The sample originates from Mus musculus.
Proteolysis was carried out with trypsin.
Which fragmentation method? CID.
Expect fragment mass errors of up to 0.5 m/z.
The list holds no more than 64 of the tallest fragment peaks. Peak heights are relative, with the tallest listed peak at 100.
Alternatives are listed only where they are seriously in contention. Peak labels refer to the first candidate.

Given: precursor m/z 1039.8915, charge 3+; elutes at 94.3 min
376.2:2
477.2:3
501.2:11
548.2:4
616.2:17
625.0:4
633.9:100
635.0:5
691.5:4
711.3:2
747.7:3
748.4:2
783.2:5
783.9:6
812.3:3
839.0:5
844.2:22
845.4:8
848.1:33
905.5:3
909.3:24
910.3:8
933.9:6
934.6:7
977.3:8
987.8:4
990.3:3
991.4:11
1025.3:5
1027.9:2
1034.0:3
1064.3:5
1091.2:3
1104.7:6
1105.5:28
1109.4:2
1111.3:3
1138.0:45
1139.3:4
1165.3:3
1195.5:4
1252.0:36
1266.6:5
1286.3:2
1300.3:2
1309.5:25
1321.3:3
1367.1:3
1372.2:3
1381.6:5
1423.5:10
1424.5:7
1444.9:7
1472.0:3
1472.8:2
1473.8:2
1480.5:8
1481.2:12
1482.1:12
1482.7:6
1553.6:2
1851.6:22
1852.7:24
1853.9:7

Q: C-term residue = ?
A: K, lysine.

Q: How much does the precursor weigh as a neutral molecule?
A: 3116.653 Da. Working: subtract the proton mass 1.00728 from the m/z, then multiply by 3.

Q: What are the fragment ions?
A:
376.2 y1
477.2 y2
501.2 b3
548.2 y3
616.2 b4
633.9 y7^2
691.5 y8^2
839.0 y11-18^2
844.2 b6
845.4 b6 M+1
848.1 y11^2
909.3 y6
910.3 y6 M+1
933.9 y13^2
991.4 b7
1034.0 prec-18^3
1064.3 y15^2
1105.5 b16^2
1138.0 y16^2
1252.0 y18^2
1266.6 y7
1309.5 y19^2
1321.3 b20^2
1381.6 y8
1423.5 b11
1424.5 b11 M+1
1851.6 b15
1852.7 b15 M+1

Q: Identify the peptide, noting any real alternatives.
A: [TMT6plex]-GVDDLDFFIGDEAIDK[TMT6plex]PTYATK[TMT6plex]
Reliability: 99%

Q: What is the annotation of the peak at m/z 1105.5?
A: The identity of the m/z 1105.5 peak is b16^2: the first 16 residues (GVDDLDFFIGDEAIDK), charge 2+.

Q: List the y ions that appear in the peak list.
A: y1, y2, y3, y6, y7, y8, y11, y13, y15, y16, y18 and y19.

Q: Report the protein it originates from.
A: Actin-related protein 3B (Actr3b, Q641P0), residues 54 to 75.